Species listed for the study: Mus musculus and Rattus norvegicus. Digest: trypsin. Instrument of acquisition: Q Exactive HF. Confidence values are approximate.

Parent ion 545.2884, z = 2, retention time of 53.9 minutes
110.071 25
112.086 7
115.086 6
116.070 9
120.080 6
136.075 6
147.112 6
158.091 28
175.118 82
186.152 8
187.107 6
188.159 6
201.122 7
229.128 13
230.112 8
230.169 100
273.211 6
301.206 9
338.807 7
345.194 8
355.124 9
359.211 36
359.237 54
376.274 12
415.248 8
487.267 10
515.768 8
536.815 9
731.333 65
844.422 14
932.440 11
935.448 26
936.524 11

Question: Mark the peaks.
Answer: y1 +R at 175.118 | y3 +LA at 359.237 | b1 +(tmt)-E at 359.211 | b2 +Q at 487.267 | b4 +ED at 731.333 | b5 +L at 844.422 | y1-NH3 at 158.091 | y2-NH3 at 229.128 | R-NH3 immonium at 112.086 | intact tag at 230.169

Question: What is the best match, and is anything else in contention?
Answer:
#1 (tmt)-EQEDLAR 0.90

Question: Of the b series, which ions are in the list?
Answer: b1, b2, b4 and b5.